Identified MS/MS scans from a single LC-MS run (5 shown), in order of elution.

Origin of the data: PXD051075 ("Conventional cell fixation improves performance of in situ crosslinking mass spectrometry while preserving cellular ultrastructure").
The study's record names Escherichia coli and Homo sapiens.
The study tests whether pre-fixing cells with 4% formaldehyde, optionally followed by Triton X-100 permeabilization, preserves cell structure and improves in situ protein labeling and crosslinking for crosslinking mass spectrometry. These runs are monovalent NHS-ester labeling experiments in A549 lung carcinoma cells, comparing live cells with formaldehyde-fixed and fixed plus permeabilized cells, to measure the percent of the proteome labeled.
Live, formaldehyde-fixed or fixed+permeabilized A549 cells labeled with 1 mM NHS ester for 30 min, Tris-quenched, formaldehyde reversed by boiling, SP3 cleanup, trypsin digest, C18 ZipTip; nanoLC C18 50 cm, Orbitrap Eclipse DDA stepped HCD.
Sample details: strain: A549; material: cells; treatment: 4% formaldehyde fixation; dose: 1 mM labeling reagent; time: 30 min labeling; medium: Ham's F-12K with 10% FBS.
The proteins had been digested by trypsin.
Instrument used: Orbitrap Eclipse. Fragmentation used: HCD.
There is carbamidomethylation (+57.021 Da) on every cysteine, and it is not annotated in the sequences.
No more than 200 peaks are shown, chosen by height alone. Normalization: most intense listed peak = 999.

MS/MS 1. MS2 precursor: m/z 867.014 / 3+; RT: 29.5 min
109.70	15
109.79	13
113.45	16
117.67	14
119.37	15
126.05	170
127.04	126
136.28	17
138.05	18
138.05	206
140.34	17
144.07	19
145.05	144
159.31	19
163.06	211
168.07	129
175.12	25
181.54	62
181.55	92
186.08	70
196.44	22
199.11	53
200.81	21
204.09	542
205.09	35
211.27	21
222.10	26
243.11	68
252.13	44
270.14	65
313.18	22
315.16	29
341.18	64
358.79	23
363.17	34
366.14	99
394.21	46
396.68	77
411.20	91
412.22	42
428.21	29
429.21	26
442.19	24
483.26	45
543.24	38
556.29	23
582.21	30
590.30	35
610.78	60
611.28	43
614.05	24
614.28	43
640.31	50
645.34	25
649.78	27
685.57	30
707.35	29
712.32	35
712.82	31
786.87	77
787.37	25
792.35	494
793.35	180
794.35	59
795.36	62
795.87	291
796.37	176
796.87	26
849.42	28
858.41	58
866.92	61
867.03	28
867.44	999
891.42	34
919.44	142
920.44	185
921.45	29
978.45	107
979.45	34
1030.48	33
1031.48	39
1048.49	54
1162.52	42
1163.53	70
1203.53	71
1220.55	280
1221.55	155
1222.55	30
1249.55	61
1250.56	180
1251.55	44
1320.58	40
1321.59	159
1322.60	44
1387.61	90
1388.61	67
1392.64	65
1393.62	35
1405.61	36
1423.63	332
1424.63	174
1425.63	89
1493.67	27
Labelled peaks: 175.12 -> y1 +R | 582.21 -> y4 +SCC | 792.35 -> y6 +PL | 396.68 -> y6^2 | 891.42 -> y7 +V | 978.45 -> y8 +S | 243.11 -> b2 +NQ | 429.21 -> b4 +SV | 411.20 -> b4-18 | 138.05 -> HexNAc fragment | 144.07 -> HexNAc fragment | 168.07 -> HexNAc-2H2O | 186.08 -> HexNAc-H2O | 204.09 -> HexNAc | 366.14 -> HexHexNAc | 610.78 -> Y0^2 | 712.32 -> Y1^2 | 1220.55 -> Y0 | 1423.63 -> Y1 | 315.16 -> int. QSV | 412.22 -> int. QSVP | 205.09 -> HexNAc 13C | 611.28 -> Y0^2 13C | 712.82 -> Y1^2 13C | 793.35 -> y6 13C | 794.35 -> y6 13C2 | 979.45 -> y8 13C | 1221.55 -> Y0 13C | 1222.55 -> Y0 13C2 | 1424.63 -> Y1 13C | 1425.63 -> Y1 13C2
Putative peptide: N[Glycan:HexNAc2Hex6]QSVPLSCCR, 0.90

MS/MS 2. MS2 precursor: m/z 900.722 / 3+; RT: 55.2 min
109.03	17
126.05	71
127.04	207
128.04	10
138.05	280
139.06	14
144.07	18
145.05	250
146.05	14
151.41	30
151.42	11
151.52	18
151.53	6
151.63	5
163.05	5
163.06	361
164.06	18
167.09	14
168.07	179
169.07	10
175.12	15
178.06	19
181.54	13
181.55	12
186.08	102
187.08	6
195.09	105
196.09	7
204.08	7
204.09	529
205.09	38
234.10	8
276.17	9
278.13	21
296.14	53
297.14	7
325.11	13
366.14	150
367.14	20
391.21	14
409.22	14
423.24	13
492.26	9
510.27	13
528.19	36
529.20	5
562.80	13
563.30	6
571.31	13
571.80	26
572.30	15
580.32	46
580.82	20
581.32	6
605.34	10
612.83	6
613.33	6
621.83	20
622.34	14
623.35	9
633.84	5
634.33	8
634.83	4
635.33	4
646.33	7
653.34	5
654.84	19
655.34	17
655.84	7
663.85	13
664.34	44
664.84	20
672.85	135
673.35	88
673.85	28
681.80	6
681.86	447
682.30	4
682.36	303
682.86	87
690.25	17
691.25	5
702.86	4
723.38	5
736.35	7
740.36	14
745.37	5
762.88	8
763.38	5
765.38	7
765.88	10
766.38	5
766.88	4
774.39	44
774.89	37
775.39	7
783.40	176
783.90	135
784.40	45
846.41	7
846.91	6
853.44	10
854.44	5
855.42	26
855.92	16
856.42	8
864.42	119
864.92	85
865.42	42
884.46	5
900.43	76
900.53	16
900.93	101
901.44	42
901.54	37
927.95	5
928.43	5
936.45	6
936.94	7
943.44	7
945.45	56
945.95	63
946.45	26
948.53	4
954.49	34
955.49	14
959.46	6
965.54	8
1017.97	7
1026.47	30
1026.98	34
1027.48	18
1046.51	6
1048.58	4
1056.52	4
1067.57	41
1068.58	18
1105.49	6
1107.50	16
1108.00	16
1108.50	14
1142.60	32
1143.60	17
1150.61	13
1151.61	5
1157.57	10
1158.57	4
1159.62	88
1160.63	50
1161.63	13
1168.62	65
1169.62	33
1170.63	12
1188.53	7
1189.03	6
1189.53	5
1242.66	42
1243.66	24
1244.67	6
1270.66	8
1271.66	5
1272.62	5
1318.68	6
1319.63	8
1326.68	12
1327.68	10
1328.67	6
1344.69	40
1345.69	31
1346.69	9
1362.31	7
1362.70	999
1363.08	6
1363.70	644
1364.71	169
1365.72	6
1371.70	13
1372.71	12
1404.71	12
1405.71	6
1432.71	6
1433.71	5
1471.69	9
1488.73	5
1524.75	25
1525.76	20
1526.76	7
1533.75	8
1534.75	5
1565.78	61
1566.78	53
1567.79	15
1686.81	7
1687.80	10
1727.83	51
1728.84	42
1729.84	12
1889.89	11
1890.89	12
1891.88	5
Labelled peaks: 175.12 -> y1 +R | 423.24 -> y3 +FT | 195.09 -> b2 +GH | 296.14 -> b3 +T | 409.22 -> b4 +L | 510.27 -> b5 +T | 278.13 -> b3-18 | 391.21 -> b4-18 | 605.34 -> b6-18 | 167.09 -> a2 | 138.05 -> HexNAc fragment | 144.07 -> HexNAc fragment | 168.07 -> HexNAc-2H2O | 186.08 -> HexNAc-H2O | 204.09 -> HexNAc | 366.14 -> HexHexNAc | 528.19 -> Hex2HexNAc | 580.32 -> Y0^2 | 681.86 -> Y1^2 | 783.40 -> Y2^2 | 864.42 -> Y3^2 | 945.45 -> Y4^2 | 1026.47 -> Y5^2 | 1159.62 -> Y0 | 1362.70 -> Y1 | 1565.78 -> Y2 | 1727.83 -> Y3 | 1889.89 -> Y4 | 139.06 -> HexNAc fragment 13C | 169.07 -> HexNAc-2H2O 13C | 187.08 -> HexNAc-H2O 13C | 196.09 -> b2 13C | 205.09 -> HexNAc 13C | 297.14 -> b3 13C | 367.14 -> HexHexNAc 13C | 529.20 -> Hex2HexNAc 13C | 580.82 -> Y0^2 13C | 581.32 -> Y0^2 13C2 | 682.36 -> Y1^2 13C | 682.86 -> Y1^2 13C2 | 783.90 -> Y2^2 13C | 784.40 -> Y2^2 13C2 | 864.92 -> Y3^2 13C | 865.42 -> Y3^2 13C2 | 945.95 -> Y4^2 13C | 946.45 -> Y4^2 13C2 | 1026.98 -> Y5^2 13C | 1027.48 -> Y5^2 13C2 | 1160.63 -> Y0 13C | 1161.63 -> Y0 13C2 | 1363.70 -> Y1 13C | 1364.71 -> Y1 13C2 | 1365.72 -> Y1 13C3 | 1566.78 -> Y2 13C | 1567.79 -> Y2 13C2 | 1728.84 -> Y3 13C | 1729.84 -> Y3 13C2 | 1890.89 -> Y4 13C | 1891.88 -> Y4 13C2
Putative peptide: GHTLTLN[Glycan:HexNAc2Hex7]FTR, 0.90

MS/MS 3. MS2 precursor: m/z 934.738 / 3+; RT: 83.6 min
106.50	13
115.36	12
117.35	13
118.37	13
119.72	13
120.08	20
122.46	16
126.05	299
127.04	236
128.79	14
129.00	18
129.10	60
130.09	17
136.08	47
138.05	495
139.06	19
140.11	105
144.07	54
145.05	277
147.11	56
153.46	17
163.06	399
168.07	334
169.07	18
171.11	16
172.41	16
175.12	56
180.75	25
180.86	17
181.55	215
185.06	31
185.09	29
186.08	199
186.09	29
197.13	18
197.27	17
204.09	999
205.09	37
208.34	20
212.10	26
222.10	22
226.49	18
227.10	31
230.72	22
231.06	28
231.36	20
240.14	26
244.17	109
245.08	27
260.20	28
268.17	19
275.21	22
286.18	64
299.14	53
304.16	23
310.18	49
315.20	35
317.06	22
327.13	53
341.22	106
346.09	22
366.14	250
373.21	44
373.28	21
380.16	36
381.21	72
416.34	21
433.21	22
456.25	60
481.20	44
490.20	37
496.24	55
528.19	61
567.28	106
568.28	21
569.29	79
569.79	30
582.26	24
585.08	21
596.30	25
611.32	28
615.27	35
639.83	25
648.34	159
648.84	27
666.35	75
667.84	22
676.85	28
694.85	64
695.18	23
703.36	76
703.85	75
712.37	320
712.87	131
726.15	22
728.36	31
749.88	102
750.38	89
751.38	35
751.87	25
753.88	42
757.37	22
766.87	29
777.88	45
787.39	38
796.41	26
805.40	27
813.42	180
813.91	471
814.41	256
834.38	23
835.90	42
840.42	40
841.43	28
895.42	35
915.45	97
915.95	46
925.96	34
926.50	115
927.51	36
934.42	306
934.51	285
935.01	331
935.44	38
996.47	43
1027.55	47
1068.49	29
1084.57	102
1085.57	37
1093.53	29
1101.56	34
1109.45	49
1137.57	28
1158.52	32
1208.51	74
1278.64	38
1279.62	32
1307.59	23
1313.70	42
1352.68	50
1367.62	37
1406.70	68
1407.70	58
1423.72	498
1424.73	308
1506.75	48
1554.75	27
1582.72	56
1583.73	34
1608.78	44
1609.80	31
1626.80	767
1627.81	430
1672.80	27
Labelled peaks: 147.11 -> y1 +K | 310.18 -> y2 +Y | 381.21 -> y3 +A | 496.24 -> y4 +D | 567.28 -> y5 +A | 666.35 -> y6 +V | 813.42 -> y7 +F | 926.50 -> y8 +L | 1027.55 -> y9 +T | 1084.57 -> y10 +G | 648.34 -> y12^2 +PN | 1352.68 -> y13 +G | 676.85 -> y13^2 | 611.32 -> b7 | 129.10 -> y1-18 | 1278.64 -> y12-17 | 639.83 -> y12-17^2 | 380.16 -> b5-17 | 481.20 -> b6-17 | 840.42 -> b9-17 | 138.05 -> HexNAc fragment | 144.07 -> HexNAc fragment | 168.07 -> HexNAc-2H2O | 186.08 -> HexNAc-H2O | 204.09 -> HexNAc | 366.14 -> HexHexNAc | 528.19 -> Hex2HexNAc | 712.37 -> Y0^2 | 813.91 -> Y1^2 | 915.45 -> Y2^2 | 996.47 -> Y3^2 | 1158.52 -> Y5^2 | 1423.72 -> Y0 | 1626.80 -> Y1 | 171.11 -> int. VA | 212.10 -> int. PN | 433.21 -> int. FVAD | 136.08 -> immonium Y | 139.06 -> HexNAc fragment 13C | 169.07 -> HexNAc-2H2O 13C | 205.09 -> HexNAc 13C | 568.28 -> y5 13C | 648.84 -> y12^2 13C | 712.87 -> Y0^2 13C | 814.41 -> Y1^2 13C | 841.43 -> b9-17 13C | 915.95 -> Y2^2 13C | 927.51 -> y8 13C | 1085.57 -> y10 13C | 1424.73 -> Y0 13C | 1627.81 -> Y1 13C
Putative peptide: AGPN[Glycan:HexNAc2Hex6]GTLFVADAYK, 0.90

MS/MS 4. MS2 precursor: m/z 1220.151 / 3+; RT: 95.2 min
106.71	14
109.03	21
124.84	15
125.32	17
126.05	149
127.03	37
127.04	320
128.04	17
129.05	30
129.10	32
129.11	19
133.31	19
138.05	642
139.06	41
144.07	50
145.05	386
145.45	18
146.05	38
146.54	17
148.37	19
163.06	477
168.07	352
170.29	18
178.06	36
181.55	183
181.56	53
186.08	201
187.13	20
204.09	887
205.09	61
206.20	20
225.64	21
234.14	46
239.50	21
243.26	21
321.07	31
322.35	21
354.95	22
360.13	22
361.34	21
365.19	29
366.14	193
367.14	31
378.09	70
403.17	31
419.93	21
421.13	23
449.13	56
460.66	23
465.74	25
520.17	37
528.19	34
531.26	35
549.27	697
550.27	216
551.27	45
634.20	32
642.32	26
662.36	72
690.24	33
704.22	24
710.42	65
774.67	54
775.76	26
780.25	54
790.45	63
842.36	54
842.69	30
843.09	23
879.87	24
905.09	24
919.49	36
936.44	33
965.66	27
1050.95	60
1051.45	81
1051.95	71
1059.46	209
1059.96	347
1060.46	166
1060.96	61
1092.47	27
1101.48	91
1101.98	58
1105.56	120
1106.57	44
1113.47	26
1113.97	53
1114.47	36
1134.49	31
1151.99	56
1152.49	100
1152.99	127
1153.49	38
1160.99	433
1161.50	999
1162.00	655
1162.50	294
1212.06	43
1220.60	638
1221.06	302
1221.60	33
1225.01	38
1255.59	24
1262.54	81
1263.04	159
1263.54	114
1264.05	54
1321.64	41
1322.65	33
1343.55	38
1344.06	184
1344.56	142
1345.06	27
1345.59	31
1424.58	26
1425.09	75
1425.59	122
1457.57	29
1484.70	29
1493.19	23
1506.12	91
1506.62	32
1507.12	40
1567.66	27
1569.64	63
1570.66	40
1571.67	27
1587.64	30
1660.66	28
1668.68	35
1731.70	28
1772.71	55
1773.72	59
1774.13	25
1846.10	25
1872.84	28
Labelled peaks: 234.14 -> y2 +SK | 365.19 -> y3 +M | 549.27 -> y5 +PS | 662.36 -> y6 +I | 790.45 -> y7 +K | 919.49 -> y8 +E | 1105.56 -> y9 +W | 1321.64 -> y11 +TD | 1484.70 -> y12 +Y | 321.07 -> b2 +CC | 378.09 -> b3 +G | 449.13 -> b4 +A | 520.17 -> b5 +A | 634.20 -> b6 +N | 1569.64 -> b13 | 129.10 -> y1-18 | 531.26 -> y5-18 | 780.25 -> b7-17 | 421.13 -> a4 | 138.05 -> HexNAc fragment | 144.07 -> HexNAc fragment | 168.07 -> HexNAc-2H2O | 186.08 -> HexNAc-H2O | 204.09 -> HexNAc | 366.14 -> HexHexNAc | 528.19 -> Hex2HexNAc | 1059.46 -> Y0^2 | 1160.99 -> Y1^2 | 1262.54 -> Y2^2 | 1343.55 -> Y3^2 | 1424.58 -> Y4^2 | 360.13 -> int. CGAA | 139.06 -> HexNAc fragment 13C | 205.09 -> HexNAc 13C | 367.14 -> HexHexNAc 13C | 550.27 -> y5 13C | 551.27 -> y5 13C2 | 1059.96 -> Y0^2 13C | 1060.46 -> Y0^2 13C2 | 1060.96 -> Y0^2 13C3 | 1106.57 -> y9 13C | 1161.50 -> Y1^2 13C | 1162.00 -> Y1^2 13C2 | 1162.50 -> Y1^2 13C3 | 1263.04 -> Y2^2 13C | 1263.54 -> Y2^2 13C2 | 1264.05 -> Y2^2 13C3 | 1322.65 -> y11 13C | 1425.09 -> Y4^2 13C | 1425.59 -> Y4^2 13C2 | 1570.66 -> b13 13C | 1571.67 -> b13 13C2
Putative peptide: CCGAAN[Glycan:HexNAc2Hex7]YTDWEKIPSMSK, 0.90

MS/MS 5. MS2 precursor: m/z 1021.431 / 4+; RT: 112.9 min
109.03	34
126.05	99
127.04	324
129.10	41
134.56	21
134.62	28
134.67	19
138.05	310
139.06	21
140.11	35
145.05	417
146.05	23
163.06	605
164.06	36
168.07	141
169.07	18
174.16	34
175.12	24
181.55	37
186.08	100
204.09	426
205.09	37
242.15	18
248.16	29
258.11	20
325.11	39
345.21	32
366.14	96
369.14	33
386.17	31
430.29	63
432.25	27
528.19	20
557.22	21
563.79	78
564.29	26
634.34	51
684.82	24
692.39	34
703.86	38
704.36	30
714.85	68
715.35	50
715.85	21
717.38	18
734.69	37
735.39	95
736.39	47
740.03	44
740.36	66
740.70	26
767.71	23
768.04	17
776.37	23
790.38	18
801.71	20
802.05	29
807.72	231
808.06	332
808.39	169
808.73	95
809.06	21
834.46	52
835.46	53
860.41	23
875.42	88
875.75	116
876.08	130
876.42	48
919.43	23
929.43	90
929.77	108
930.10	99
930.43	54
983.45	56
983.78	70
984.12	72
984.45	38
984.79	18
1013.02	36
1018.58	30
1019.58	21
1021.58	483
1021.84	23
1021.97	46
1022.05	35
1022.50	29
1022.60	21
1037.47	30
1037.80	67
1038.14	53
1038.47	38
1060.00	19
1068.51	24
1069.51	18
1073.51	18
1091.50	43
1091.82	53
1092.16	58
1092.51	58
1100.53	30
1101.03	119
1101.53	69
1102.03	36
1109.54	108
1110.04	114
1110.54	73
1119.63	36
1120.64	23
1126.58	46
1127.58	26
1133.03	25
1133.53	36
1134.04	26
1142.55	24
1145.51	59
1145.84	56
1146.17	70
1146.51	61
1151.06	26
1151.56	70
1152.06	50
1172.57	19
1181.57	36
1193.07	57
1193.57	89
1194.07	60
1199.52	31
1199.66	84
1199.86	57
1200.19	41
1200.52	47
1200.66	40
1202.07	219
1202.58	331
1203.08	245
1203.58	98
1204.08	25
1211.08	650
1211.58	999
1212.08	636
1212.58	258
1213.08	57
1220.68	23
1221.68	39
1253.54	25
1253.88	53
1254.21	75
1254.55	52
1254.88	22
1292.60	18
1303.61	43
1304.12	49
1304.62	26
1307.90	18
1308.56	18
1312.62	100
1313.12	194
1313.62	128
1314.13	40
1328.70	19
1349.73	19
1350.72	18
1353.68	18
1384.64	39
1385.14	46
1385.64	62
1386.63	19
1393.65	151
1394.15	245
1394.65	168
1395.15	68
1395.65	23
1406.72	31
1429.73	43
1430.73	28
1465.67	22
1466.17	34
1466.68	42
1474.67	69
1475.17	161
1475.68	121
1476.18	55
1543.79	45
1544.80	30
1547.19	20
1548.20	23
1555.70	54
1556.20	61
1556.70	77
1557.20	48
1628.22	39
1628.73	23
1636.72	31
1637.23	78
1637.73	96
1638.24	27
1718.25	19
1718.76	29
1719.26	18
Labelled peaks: 175.12 -> y1 +R | 430.29 -> y3 +RV | 692.39 -> y5 +FD | 1126.58 -> y8 +YRD | 563.79 -> y8^2 | 1060.00 -> y16^2 | 1092.51 -> b9 | 1109.54 -> y8-17 | 1393.65 -> b11-18 | 138.05 -> HexNAc fragment | 168.07 -> HexNAc-2H2O | 186.08 -> HexNAc-H2O | 204.09 -> HexNAc | 366.14 -> HexHexNAc | 528.19 -> Hex2HexNAc | 740.03 -> Y0^3 | 807.72 -> Y1^3 | 875.42 -> Y2^3 | 929.43 -> Y3^3 | 983.45 -> Y4^3 | 1037.47 -> Y5^3 | 1211.08 -> Y1^2 | 1312.62 -> Y2^2 | 1474.67 -> Y4^2 | 1555.70 -> Y5^2 | 139.06 -> HexNAc fragment 13C | 169.07 -> HexNAc-2H2O 13C | 205.09 -> HexNAc 13C | 564.29 -> y8^2 13C | 740.36 -> Y0^3 13C | 740.70 -> Y0^3 13C2 | 808.06 -> Y1^3 13C | 808.39 -> Y1^3 13C2 | 808.73 -> Y1^3 13C3 | 875.75 -> Y2^3 13C | 876.08 -> Y2^3 13C2 | 876.42 -> Y2^3 13C3 | 929.77 -> Y3^3 13C | 930.10 -> Y3^3 13C2 | 930.43 -> Y3^3 13C3 | 983.78 -> Y4^3 13C | 984.12 -> Y4^3 13C2 | 984.45 -> Y4^3 13C3 | 1037.80 -> Y5^3 13C | 1038.14 -> Y5^3 13C2 | 1038.47 -> Y5^3 13C3 | 1110.54 -> y8-17 13C | 1127.58 -> y8 13C | 1211.58 -> Y1^2 13C | 1212.08 -> Y1^2 13C2 | 1212.58 -> Y1^2 13C3 | 1313.12 -> Y2^2 13C | 1313.62 -> Y2^2 13C2 | 1314.13 -> Y2^2 13C3 | 1394.65 -> b11-18 13C | 1395.65 -> b11-18 13C2 | 1475.17 -> Y4^2 13C | 1475.68 -> Y4^2 13C2 | 1476.18 -> Y4^2 13C3 | 1556.20 -> Y5^2 13C | 1556.70 -> Y5^2 13C2 | 1557.20 -> Y5^2 13C3
Putative peptide: VWN[Glycan:HexNAc2Hex9]STFIEDYRDFDRVR, 0.90